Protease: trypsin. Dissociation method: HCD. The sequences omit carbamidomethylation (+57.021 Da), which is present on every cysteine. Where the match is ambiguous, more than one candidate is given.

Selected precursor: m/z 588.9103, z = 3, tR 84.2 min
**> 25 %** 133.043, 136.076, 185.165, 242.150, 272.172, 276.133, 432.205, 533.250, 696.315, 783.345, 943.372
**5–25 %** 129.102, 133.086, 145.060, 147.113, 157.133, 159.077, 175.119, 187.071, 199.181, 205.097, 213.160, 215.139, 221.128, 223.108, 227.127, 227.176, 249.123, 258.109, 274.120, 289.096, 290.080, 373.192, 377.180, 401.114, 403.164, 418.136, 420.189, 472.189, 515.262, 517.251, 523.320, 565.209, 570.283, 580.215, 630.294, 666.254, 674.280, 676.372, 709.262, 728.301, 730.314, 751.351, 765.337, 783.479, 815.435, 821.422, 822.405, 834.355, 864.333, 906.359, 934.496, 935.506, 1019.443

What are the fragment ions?
* 175.119 = y1
* 272.172 = y2
* 432.205 = y3
* 533.250 = y4
* 696.315 = y5
* 783.345 = y6
* 943.372 = y7
* 472.189 = y7^2+
* 145.060 = b1
* 420.189 = b3
* 580.215 = b4
* 709.262 = b5
* 765.337 = y6-H2O
* 728.301 = y11-H2O^2+
* 274.120 = b2-H2O
* 403.164 = b3-NH3
* 276.133 = int. FQ
* 289.096 = int. QC
* 290.080 = int. CE
* 418.136 = int. QCE
* 565.209 = int. FQCE
* 133.043 = imm. C(cam)
* 136.076 = imm. Y

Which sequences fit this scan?
* (carb)-TFQCELCSYTCPR (99%)

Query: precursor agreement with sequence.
+1.4 ppm, based on a calculated m/z of 588.9095.

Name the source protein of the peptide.
Transcriptional repressor CTCF (CTCF, P49711), residues 265 to 277.

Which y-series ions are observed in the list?
y1, y2, y3, y4, y5, y6 and y7.

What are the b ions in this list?
b1, b3, b4 and b5.